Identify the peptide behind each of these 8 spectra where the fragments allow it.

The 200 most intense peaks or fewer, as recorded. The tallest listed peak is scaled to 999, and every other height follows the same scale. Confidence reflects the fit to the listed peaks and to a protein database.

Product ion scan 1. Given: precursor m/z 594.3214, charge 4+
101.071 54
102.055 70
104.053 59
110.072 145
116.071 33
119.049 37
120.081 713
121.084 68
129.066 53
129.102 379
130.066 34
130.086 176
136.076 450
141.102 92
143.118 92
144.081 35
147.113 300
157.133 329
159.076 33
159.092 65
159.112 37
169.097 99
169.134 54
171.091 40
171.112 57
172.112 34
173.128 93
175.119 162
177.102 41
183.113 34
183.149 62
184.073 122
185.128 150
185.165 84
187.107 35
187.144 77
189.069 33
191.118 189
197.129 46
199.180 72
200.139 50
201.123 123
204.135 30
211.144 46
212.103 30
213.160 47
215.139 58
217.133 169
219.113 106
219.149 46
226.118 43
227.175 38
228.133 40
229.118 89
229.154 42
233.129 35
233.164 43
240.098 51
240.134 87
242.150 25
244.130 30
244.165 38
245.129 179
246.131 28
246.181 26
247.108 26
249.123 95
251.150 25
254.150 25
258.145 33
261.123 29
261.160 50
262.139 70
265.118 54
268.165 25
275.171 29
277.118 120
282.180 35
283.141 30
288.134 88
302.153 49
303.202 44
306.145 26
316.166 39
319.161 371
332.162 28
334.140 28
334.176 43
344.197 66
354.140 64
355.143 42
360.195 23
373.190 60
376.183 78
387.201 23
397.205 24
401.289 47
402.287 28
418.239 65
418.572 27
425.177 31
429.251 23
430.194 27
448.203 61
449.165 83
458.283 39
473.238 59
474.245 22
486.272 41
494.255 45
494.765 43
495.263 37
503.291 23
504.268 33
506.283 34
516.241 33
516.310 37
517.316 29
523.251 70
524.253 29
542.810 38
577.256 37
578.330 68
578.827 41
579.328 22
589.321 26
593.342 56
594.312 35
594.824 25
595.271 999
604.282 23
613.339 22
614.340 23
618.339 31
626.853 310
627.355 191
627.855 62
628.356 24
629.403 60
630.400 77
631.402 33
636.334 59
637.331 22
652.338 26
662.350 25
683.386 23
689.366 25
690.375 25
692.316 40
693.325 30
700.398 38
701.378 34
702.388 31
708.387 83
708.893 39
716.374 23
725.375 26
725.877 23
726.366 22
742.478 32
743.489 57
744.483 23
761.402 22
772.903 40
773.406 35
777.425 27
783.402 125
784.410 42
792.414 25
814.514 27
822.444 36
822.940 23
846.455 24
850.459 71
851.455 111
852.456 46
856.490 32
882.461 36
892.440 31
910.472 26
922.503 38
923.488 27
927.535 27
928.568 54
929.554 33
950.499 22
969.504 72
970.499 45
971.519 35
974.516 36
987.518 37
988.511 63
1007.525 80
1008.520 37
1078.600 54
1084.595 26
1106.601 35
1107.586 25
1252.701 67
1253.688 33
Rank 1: AIMGLPFVEYPAIDRPSGGVGVK picked at isotope +1
Confidence in the match: 0.99
Formula: C109H173N27O30S
Theoretical neutral mass: 2372.2562 Da
Ion assignments: 102.06 E immonium; 104.05 M immonium; 120.08 F immonium; 121.08 F immonium isotope; 129.10 y1-H2O+; 130.09 y1-NH3+; 136.08 Y immonium; 147.11 y1+; 157.13 a2+; 185.13 b2+; 229.15 y2-NH3+; 246.18 y2+; 268.17 GLP internal; 282.18 PAI internal; 302.15 IMG internal; 303.20 y3+; 316.17 b3+; 332.16 YPA internal; 344.20 PFV internal; 373.19 b4+; 397.21 PAID internal; 418.24 y13+++; 418.57 y13+++ isotope; 473.24 PFVE internal; 474.25 PFVE internal isotope; 486.27 b5+; 516.31 y6+; 517.32 y6+ isotope; 542.81 y11++; 578.33 y12++; 578.83 y12++ isotope; 579.33 y12++ 2nd isotope; 618.34 y13-NH3++; 626.85 y13++; 627.36 y13++ isotope; 627.86 y13++ 2nd isotope; 628.36 y13++ 3rd isotope; 700.40 y8+; 708.39 y14++; 708.89 y14++ isotope; 772.90 y15++; 773.41 y15++ isotope; 822.44 y16++; 822.94 y16++ isotope; 856.49 y9+; 971.52 y10+; 1084.60 y11+; 1252.70 y13+

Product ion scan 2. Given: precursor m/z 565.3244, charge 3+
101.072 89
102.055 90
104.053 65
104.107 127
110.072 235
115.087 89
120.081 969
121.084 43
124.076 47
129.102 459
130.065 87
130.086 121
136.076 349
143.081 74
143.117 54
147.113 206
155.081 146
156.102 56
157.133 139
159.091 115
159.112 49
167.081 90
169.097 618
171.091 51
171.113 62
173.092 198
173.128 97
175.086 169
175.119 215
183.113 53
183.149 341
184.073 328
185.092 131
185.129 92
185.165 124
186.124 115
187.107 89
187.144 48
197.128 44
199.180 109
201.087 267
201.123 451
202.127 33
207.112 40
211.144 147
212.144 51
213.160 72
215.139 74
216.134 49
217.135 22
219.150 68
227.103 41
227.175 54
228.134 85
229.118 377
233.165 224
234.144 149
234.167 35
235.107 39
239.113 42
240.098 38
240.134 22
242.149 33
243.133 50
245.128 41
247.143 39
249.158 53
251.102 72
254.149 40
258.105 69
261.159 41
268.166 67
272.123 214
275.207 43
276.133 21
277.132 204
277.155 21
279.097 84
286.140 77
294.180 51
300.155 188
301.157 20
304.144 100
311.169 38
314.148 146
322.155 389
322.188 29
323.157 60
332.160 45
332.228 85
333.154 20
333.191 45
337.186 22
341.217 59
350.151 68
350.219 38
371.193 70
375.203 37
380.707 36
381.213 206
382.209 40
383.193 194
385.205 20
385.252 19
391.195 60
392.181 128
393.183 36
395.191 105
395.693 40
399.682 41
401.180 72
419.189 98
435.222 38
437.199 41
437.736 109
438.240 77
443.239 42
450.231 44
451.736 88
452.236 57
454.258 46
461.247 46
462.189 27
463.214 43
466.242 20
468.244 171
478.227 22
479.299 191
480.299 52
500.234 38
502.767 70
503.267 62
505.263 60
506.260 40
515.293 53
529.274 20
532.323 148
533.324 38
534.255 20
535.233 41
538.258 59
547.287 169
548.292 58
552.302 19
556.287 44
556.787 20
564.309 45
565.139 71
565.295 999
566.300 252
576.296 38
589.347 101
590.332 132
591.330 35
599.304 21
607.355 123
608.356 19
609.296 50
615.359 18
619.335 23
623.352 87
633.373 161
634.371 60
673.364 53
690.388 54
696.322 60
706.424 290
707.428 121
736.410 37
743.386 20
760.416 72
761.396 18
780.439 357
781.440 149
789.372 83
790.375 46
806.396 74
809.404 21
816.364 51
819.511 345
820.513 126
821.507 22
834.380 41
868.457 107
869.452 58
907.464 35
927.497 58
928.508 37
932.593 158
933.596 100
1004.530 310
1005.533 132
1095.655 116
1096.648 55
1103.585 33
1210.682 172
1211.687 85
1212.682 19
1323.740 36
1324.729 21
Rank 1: not identified

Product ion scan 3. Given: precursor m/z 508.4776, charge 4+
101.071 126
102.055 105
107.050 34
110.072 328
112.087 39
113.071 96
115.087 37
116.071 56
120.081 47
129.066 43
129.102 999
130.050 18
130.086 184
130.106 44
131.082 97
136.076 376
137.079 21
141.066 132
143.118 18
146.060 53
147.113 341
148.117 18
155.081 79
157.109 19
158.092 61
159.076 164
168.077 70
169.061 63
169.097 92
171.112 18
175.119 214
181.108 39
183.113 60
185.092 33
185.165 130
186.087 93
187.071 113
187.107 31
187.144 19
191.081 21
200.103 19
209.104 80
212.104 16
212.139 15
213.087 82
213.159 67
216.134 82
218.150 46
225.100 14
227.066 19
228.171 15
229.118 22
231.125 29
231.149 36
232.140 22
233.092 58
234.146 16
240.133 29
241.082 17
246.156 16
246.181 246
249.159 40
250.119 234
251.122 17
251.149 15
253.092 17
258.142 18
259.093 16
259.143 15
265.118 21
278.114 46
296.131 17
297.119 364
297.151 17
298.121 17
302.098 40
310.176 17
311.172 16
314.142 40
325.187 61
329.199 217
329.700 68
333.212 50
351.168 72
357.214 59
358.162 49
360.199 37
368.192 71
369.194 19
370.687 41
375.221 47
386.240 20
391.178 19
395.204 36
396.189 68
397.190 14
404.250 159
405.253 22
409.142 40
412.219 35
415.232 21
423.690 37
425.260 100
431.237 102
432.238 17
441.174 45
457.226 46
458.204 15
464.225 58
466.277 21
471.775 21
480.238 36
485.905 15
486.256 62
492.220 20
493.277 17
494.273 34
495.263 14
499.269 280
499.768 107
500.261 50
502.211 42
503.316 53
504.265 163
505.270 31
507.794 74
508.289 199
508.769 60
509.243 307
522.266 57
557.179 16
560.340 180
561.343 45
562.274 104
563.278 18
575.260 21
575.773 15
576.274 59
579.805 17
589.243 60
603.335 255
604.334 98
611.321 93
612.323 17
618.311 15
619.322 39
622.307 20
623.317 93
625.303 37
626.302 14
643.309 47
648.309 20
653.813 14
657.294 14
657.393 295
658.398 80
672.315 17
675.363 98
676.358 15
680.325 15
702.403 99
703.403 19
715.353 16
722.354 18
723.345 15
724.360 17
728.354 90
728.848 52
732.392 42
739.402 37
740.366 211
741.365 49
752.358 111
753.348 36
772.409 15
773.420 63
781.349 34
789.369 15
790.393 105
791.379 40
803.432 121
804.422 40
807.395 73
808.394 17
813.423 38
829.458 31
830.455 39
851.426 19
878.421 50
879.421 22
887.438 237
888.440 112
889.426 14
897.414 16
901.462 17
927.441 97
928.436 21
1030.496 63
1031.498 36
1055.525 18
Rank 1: GTGEDDPDTSKHDIMAQGR picked at isotope +1
Confidence in the match: 0.99
Formula: C80H128N26O34S
Theoretical neutral mass: 2028.8807 Da
Ion assignments: 101.07 Q immonium; 102.06 E immonium; 110.07 H immonium; 112.09 R-NH3 immonium; 131.08 a2+; 141.07 b2-H2O+; 157.11 y1-H2O+; 158.09 y1-NH3+; 159.08 b2+; 175.12 y1+; 232.14 y2+; 360.20 y3+; 431.24 y4+; 432.24 y4+ isotope; 464.23 y8++; 485.91 y13+++; 557.18 b6-H2O+; 562.27 y5+; 563.28 y5+ isotope; 622.31 y11++; 675.36 y6+; 728.35 y13++; 790.39 y7+; 927.44 y8+; 928.44 y8+ isotope; 1055.53 y9+

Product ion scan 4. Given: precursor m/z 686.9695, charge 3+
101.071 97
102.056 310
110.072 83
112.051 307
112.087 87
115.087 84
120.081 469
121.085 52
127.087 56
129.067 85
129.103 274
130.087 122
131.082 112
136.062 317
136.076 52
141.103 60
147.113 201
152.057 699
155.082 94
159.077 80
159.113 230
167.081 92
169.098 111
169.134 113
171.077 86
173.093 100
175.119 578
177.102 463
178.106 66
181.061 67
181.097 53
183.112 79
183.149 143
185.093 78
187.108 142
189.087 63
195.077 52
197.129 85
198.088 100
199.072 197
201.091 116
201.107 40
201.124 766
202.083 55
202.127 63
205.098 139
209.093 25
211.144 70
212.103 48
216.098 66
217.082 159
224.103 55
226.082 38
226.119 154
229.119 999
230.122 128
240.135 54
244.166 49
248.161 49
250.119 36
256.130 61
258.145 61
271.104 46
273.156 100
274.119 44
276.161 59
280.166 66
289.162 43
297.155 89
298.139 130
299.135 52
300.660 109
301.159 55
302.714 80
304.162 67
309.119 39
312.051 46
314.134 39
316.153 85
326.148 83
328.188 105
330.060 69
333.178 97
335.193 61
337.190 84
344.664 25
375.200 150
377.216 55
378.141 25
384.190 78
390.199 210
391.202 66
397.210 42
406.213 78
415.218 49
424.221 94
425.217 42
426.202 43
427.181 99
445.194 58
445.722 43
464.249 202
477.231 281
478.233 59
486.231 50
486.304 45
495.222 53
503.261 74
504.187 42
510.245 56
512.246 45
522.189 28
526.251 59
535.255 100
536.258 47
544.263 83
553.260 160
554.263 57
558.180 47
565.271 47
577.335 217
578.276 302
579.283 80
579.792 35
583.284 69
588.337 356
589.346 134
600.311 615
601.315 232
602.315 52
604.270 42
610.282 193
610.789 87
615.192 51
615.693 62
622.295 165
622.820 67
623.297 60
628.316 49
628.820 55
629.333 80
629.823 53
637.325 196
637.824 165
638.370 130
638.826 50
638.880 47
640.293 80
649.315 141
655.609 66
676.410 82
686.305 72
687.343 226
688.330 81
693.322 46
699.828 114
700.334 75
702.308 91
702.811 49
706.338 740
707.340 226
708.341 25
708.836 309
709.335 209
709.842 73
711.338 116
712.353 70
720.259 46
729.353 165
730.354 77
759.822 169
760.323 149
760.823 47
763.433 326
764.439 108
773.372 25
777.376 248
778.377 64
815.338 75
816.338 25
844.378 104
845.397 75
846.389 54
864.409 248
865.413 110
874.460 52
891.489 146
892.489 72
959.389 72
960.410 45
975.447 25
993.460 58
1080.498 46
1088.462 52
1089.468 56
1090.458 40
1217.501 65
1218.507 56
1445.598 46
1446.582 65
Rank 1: VEVSEPLS[Phospho]GSESAGATSGGEK picked at isotope +1
Confidence in the match: 0.50
Close rivals: VEVSEPLSGS[Phospho]ESAGATSGGEK picked at isotope +1 (0.45)
The doubt is over which residue is modified.
Ion assignments under the best match: 102.06 E immonium; 129.10 y1-H2O+; 130.09 y1-NH3+; 147.11 y1+; 198.09 SAG-H2O internal; 201.12 a2+; 202.08 SGG internal; 202.13 a2+ isotope; 216.10 SAG internal; 229.12 b2+; 230.12 b2+ isotope; 258.15 y2-H2O+; 314.13 SEP internal; 316.15 y3-NH3+; 328.19 b3+; 333.18 y3+; 344.66 y8-H2O++; 378.14 PLS[Phospho] internal; 390.20 y4+; 391.20 y4+ isotope; 397.21 b4-H2O+; 415.22 b4+; 445.19 EVSE internal; 477.23 y5+; 478.23 y5+ isotope; 526.25 b5-H2O+; 544.26 b5+; 578.28 y6+; 579.28 y6+ isotope; 649.32 y7+; 706.34 y8+; 707.34 y8+ isotope; 708.34 y8+ 2nd isotope; 708.84 y16-H3PO4++; 709.34 y16-H3PO4++ isotope; 709.84 y16-H3PO4++ 2nd isotope; 777.38 y9+; 778.38 y9+ isotope; 864.41 y10+; 865.41 y10+ isotope; 960.41 b9-H2O+; 975.45 y11-H2O+; 993.46 y11+

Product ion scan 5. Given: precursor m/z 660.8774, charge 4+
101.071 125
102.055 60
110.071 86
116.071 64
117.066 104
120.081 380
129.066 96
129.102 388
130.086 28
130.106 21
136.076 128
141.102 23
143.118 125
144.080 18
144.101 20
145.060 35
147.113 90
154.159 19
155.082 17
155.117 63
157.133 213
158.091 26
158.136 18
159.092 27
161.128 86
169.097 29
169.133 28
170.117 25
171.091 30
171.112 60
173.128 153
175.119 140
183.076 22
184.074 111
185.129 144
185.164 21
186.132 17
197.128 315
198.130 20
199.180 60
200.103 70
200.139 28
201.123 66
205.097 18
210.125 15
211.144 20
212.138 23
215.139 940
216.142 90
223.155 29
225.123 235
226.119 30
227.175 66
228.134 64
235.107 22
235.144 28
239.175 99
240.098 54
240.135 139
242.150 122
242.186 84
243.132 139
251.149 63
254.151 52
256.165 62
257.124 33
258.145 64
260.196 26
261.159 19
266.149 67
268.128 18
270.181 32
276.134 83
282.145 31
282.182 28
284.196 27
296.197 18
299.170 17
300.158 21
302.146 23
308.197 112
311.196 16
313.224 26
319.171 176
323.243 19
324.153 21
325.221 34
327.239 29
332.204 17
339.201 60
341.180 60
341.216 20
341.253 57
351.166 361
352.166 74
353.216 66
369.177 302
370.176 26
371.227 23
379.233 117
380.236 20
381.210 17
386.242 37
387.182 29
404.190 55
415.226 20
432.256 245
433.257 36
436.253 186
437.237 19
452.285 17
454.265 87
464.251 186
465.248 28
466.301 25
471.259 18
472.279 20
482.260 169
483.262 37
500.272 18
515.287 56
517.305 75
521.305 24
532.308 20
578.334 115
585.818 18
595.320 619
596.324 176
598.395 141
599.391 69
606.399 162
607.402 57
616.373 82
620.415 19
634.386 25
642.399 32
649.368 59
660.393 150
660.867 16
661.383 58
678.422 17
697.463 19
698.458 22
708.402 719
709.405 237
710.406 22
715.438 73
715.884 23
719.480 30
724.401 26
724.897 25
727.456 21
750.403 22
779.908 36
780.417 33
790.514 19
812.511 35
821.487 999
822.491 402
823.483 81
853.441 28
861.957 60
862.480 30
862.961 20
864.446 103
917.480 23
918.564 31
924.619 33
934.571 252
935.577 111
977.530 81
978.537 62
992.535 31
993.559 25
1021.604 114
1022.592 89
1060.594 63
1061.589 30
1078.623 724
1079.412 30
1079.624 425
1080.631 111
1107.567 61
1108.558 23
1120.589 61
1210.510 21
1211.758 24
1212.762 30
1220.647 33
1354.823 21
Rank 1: none found

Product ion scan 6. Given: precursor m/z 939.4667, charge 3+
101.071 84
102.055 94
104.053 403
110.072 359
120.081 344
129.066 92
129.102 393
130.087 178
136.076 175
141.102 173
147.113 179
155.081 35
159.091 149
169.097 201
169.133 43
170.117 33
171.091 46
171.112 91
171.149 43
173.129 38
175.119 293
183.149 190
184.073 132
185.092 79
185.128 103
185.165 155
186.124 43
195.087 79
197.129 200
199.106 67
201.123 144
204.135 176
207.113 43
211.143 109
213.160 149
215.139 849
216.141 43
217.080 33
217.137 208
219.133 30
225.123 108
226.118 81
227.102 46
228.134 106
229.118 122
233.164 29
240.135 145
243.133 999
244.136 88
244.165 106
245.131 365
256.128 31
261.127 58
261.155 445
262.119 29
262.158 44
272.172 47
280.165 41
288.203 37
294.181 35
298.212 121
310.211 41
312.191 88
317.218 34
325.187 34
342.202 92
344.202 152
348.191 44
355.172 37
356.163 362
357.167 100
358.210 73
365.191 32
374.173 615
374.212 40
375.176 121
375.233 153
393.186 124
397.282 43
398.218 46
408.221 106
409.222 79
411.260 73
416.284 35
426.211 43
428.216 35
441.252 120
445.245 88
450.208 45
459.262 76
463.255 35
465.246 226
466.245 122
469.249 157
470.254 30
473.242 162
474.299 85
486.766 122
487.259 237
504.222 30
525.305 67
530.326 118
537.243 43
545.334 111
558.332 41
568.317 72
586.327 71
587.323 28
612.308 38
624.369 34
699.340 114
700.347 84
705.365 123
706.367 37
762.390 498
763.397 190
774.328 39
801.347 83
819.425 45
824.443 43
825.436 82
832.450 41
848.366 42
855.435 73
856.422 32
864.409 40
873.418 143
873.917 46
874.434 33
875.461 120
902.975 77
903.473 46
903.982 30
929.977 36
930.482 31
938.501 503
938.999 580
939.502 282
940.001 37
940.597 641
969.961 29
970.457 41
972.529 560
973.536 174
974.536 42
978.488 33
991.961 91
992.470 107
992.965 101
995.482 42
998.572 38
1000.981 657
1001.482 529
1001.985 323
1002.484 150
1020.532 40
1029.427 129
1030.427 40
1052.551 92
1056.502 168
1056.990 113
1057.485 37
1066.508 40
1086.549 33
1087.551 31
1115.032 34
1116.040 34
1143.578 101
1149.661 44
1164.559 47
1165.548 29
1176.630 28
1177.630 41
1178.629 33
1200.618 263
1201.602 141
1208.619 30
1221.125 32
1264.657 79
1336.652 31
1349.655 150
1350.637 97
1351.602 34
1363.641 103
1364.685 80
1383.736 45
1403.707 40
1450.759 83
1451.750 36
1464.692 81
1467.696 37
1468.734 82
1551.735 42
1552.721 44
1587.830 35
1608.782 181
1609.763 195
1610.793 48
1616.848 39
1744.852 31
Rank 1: EIMLVVEPGTHGSTYGGNPLGC[Carbamidomethyl]AVSLR picked at isotope +2
Confidence in the match: 0.99
Formula: C121H196N34O39S2
Theoretical neutral mass: 2813.3840 Da
Ion assignments: 102.06 a1+; 104.05 M immonium; 110.07 H immonium; 136.08 Y immonium; 155.08 PG internal; 171.11 LG internal; 173.13 SL-CO internal; 175.12 y1+; 183.15 PL-CO internal; 185.17 LV-CO internal; 195.09 HG internal; 199.11 EP-CO internal; 201.12 SL internal; 211.14 PL internal; 213.16 LV internal; 215.14 a2+; 216.14 a2+ isotope; 217.14 IM-CO internal; 225.12 b2-H2O+; 227.10 EP internal; 229.12 VE internal; 243.13 b2+; 244.14 b2+ isotope; 245.13 IM internal; 256.13 PGT internal; 288.20 y2+; 325.19 NPL internal; 356.16 b3-H2O+; 357.17 b3-H2O+ isotope; 358.21 y3-NH3+; 374.17 b3+; 375.18 b3+ isotope; 375.23 y3+; 393.19 PGTH internal; 450.21 PGTHG internal; 459.26 a4+; 469.25 b4-H2O+; 470.25 b4-H2O+ isotope; 474.30 y4+; 486.77 y9++; 487.26 b4+; 537.24 PGTHGS internal; 545.33 y5+; 558.33 a5+; 568.32 b5-H2O+; 586.33 b5+; 705.37 y6+; 706.37 y6+ isotope; 762.39 y7+; 763.40 y7+ isotope; 864.41 y17-H2O++; 873.42 y17++; 873.92 y17++ isotope; 875.46 y8+; 970.46 b19++; 972.53 y9+; 973.54 y9+ isotope; 974.54 y9+ 2nd isotope; 991.96 y20-H2O++; 992.47 y20-H2O++ isotope; 992.97 y20-H2O++ 2nd isotope; 1000.98 y20++; 1001.48 y20++ isotope; 1001.99 y20++ 2nd isotope; 1002.48 y20++ 3rd isotope; 1056.50 y21-H2O++; 1056.99 y21-NH3++; 1057.49 y21-NH3++ isotope; 1086.55 y10+; 1087.55 y10+ isotope; 1115.03 y22++; 1143.58 y11+; 1164.56 y23++; 1200.62 y12+; 1221.13 y24++; 1464.69 y14+; 1551.74 y15+; 1608.78 y16+

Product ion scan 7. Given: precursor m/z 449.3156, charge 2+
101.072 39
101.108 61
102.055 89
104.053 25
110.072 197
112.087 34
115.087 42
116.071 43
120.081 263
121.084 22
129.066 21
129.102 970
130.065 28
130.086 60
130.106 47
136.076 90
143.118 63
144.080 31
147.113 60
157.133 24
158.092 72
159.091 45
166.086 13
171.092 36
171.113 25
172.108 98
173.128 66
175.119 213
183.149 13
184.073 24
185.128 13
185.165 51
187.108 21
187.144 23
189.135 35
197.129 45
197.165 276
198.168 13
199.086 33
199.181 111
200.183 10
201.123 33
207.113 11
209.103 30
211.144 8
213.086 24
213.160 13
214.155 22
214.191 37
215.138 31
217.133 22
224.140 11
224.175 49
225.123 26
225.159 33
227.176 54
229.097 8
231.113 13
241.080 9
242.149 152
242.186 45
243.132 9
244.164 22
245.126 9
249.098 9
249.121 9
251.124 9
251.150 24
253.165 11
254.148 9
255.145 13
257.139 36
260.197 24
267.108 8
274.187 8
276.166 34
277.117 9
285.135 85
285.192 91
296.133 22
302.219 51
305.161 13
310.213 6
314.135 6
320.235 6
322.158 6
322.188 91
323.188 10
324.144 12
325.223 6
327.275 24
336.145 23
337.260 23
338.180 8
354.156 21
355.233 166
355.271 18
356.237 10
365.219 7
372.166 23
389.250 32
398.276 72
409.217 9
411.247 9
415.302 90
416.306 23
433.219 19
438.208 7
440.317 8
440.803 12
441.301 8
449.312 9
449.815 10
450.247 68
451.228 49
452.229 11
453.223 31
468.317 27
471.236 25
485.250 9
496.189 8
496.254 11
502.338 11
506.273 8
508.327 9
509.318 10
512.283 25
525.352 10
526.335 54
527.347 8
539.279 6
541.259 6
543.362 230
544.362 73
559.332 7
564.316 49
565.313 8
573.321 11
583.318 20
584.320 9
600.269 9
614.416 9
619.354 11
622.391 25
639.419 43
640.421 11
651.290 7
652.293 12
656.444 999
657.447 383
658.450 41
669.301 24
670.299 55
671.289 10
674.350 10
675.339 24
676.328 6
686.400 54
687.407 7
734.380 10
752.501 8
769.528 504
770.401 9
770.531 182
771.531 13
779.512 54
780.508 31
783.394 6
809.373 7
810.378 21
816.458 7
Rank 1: KILQLLR[Methyl]
Confidence in the match: 0.65
Ion assignments: 101.07 Q immonium; 101.11 a1+; 172.11 y1-NH3+; 189.14 y1+; 214.19 a2+; 224.18 b2-H2O+; 225.16 b2-NH3+; 242.19 b2+; 285.19 y2-NH3+; 302.22 y2+; 327.28 a3+; 337.26 b3-H2O+; 355.23 ILQ internal; 355.27 b3+; 356.24 ILQ internal isotope; 398.28 y3-NH3+; 415.30 y3+; 416.31 y3+ isotope; 440.80 p-NH3++; 441.30 p-NH3++ isotope; 468.32 ILQL internal; 525.35 y4-H2O+; 526.34 y4-NH3+; 543.36 y4+; 544.36 y4+ isotope; 639.42 y5-NH3+; 640.42 y5-NH3+ isotope; 656.44 y5+; 657.45 y5+ isotope; 658.45 y5+ 2nd isotope; 752.50 y6-NH3+; 769.53 y6+; 770.53 y6+ isotope; 771.53 y6+ 2nd isotope

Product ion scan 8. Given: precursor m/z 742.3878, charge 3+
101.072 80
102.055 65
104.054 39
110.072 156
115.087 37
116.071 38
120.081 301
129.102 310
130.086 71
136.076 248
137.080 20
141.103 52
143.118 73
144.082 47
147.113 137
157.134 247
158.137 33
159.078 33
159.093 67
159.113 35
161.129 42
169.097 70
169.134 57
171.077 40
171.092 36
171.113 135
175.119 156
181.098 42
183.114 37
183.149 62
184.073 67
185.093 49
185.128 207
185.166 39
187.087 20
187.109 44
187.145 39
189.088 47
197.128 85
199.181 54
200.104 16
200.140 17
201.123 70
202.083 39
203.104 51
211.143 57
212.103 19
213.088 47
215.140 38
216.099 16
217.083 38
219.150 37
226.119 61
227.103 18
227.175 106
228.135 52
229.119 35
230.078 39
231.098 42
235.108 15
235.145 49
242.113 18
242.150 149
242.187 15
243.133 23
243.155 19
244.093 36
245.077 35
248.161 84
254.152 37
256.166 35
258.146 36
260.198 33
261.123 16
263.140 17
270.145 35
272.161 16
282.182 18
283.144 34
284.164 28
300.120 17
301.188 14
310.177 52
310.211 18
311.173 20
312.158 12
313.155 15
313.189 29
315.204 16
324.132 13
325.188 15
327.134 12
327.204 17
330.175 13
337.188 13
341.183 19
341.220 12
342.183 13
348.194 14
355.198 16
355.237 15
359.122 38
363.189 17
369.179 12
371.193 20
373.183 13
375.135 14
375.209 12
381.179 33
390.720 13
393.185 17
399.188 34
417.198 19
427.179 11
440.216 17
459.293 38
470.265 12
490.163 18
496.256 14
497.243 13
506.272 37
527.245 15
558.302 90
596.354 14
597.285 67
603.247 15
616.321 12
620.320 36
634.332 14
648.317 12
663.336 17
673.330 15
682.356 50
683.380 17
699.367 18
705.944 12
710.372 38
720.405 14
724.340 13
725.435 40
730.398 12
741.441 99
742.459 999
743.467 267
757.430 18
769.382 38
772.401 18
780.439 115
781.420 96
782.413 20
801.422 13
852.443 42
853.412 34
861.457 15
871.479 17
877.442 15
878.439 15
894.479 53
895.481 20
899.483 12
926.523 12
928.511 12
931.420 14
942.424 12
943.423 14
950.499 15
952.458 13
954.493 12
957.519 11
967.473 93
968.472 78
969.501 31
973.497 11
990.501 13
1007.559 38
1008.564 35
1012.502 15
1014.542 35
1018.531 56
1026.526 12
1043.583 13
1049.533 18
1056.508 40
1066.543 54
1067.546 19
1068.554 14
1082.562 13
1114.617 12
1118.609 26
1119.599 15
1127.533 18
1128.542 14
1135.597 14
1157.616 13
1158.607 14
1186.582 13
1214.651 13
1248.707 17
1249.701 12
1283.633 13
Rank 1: LASTIDNEMLQLNPSHALQK picked at isotope +2
Confidence in the match: 0.85
Close rivals: LASTIDN[Deamidated]EMLQLNPSHALQK picked at isotope +1 (0.05)
A deamidated peptide is hard to tell from a heavier isotope of the unmodified one.
Formula: C95H159N27O32S
Theoretical neutral mass: 2222.1365 Da
Ion assignments under the best match: 101.07 Q immonium; 102.06 E immonium; 104.05 M immonium; 110.07 H immonium; 129.10 y1-H2O+; 130.09 y1-NH3+; 147.11 y1+; 157.13 a2+; 158.14 a2+ isotope; 185.13 b2+; 254.15 b3-H2O+; 258.15 y2-NH3+; 272.16 b3+; 355.20 b4-H2O+; 390.72 y7++; 459.29 y4+; 596.35 y5+; 683.38 y6+; 780.44 y7+; 877.44 y8-NH3+; 878.44 y8-NH3+ isotope; 894.48 y8+; 895.48 y8+ isotope; 1007.56 y9+; 1008.56 y9+ isotope; 1118.61 y10-NH3+; 1248.71 y11+; 1249.70 y11+ isotope

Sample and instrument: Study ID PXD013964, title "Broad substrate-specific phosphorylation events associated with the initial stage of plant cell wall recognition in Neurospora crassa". Sample origin: Neurospora crassa. Cleavage enzyme: trypsin. Acquired on Q Exactive.